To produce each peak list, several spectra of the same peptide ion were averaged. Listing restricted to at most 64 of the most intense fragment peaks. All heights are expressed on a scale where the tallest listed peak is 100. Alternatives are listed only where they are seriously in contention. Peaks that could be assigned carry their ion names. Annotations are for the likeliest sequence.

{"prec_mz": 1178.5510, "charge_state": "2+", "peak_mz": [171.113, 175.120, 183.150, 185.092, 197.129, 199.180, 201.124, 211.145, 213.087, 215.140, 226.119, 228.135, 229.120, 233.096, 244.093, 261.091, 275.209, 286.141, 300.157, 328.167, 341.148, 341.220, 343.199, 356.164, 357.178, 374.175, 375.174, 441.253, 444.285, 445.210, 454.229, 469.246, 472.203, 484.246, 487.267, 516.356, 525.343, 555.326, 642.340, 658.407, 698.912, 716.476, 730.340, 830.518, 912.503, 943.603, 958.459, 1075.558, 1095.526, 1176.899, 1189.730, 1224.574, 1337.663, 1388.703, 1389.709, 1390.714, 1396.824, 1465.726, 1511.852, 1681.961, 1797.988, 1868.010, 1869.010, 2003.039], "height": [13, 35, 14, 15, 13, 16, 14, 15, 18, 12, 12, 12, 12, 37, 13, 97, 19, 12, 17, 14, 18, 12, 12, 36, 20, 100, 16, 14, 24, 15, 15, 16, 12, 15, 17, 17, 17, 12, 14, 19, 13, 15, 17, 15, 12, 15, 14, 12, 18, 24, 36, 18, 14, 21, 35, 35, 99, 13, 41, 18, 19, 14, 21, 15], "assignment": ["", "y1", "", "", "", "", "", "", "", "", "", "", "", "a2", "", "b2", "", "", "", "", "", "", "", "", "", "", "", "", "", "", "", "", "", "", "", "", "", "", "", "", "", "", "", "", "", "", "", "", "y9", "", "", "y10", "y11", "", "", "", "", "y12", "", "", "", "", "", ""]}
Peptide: EMPDLSAFQLEGC[Carbamidomethyl]QVLEYAR - good
PTMs: carbamidomethylation on C13; Molecular formula: C102H158N26O34S2; Calculated mass: 2355.0875 Da; Intensity explained: 17%

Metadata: Sampled organism(s): Escherichia coli. Fragmentation mode: HCD.